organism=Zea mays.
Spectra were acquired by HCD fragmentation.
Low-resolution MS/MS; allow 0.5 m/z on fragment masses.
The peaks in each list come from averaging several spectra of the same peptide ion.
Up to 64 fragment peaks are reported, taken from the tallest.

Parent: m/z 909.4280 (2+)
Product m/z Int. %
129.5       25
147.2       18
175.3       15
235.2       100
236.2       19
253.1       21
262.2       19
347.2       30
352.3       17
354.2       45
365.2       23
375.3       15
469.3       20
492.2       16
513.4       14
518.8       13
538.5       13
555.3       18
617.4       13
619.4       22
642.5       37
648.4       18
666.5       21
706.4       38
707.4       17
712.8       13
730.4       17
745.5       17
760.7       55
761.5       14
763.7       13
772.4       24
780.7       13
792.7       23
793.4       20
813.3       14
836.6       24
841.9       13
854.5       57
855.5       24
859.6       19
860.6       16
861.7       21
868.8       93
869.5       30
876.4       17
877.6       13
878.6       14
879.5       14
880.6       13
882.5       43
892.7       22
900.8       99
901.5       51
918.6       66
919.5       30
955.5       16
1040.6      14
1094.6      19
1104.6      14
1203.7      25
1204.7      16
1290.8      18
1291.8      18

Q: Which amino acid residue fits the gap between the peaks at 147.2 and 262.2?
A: The peaks are 115.0 apart, matching aspartate (D) with residue mass 115.0.

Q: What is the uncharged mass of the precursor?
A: In daltons, 1816.841, from (m/z − 1.00728) × 2.

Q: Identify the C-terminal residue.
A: K = lysine.

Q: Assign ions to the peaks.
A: y_1 (147.2), b_2 (235.2), y_2 (262.2), b_3-18 (354.2), y_3 (375.3), b_4-18 (469.3), y_5 (619.4), y_12^2+ (666.5), y_6 (706.4), y_6 M+1 (707.4), b_15^2+ (836.6), b_8-18 (882.5), p-18^2+ (900.8), y_8 (918.6), y_8 M+1 (919.5), b_10-18 (1094.6), y_10 (1104.6)

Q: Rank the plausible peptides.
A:
#1 HPHDVQSVPDSPM[Oxidation]LDK, probability 0.99

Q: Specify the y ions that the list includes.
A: y1, y2, y3, y5, y6, y8, y10 and y12.

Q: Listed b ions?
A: b2 and b15.

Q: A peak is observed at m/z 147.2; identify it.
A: At m/z 147.2: y_1, corresponding to the last residue (K), charge 1+.